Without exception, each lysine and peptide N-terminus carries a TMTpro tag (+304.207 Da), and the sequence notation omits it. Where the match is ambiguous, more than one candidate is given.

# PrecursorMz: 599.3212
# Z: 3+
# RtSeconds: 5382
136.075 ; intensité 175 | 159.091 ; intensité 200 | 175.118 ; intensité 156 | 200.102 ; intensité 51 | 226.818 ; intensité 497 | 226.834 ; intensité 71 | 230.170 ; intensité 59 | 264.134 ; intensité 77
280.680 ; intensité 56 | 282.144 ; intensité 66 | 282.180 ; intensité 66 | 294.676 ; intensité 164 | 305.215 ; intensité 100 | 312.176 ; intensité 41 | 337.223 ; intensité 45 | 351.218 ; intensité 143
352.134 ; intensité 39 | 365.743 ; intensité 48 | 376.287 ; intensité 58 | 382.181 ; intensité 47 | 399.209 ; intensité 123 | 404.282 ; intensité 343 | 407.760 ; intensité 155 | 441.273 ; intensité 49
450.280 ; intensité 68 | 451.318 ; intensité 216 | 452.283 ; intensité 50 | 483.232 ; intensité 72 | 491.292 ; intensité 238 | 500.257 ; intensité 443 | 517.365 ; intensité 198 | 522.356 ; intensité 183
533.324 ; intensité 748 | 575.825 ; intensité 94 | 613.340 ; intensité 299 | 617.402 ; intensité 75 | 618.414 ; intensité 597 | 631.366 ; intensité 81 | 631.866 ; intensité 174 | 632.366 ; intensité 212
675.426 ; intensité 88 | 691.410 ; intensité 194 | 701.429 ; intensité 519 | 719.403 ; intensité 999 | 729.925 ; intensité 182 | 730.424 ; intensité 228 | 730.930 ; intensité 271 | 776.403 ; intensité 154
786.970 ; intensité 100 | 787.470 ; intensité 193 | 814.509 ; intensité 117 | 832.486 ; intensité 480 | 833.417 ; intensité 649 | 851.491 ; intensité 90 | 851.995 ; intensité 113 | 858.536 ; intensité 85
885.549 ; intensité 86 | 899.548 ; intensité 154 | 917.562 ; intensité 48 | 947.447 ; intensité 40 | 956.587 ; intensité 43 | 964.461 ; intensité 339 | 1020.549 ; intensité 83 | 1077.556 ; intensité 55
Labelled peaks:
mz,ion
719.40,b3
533.32,b2
833.42,y7
832.49,b4
500.26,y4
404.28,b1
964.46,y8
613.34,y5
159.09,immonium W
691.41,a3
136.08,immonium Y
175.12,y1
776.40,y6
399.21,y3
305.22,tag ion
1020.55,b6
483.23,y4-NH3
376.29,a1
1077.56,y9
382.18,y3-NH3
312.18,y2
352.13,int. MGY
Peptide: VEWLMGYLTSHR (confidence 0.99)
Calculated mass: 1794.9412 Da
Cleavages seen: 11 of 11
Precursor neutral mass: 1794.942 Da

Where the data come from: Protease used: trypsin. The instrument was Orbitrap Fusion Lumos.